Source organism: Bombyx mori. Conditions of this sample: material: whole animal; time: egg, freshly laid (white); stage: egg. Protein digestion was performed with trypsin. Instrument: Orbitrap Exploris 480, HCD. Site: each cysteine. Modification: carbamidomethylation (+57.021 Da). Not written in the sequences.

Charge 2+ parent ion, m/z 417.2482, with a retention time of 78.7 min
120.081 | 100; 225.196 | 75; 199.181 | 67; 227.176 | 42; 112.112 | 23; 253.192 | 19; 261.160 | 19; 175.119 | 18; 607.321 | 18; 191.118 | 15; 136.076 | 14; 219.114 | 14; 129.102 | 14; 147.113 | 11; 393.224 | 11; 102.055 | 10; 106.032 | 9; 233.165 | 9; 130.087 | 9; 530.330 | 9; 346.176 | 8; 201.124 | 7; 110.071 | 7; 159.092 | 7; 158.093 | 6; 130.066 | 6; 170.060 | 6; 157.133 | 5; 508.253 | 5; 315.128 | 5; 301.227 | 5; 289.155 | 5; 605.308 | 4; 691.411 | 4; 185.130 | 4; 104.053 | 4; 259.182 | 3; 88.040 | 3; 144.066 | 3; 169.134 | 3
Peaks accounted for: 120.081 (imm(F)), 199.181 (a2), 227.176 (b2), 175.119 (y1), 607.321 (y5), 191.118 (int AF-CO), 219.114 (int AF), 393.224 (y3), 158.093 (y1-NH3), 508.253 (y4), 88.040 (imm(D))
Call: LIVDAFR
Conf.: 90%
Chemical formula: C39H64N10O10
Monoisotopic mass: 832.4807 Da
Precursor mass error: +1.4 ppm
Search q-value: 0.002
Source protein: Spatacsin C-terminal domain-containing protein (A0A8R2GBQ6)
Observed mass: 832.482 Da
Order not fixed by the main ion series: A5-F6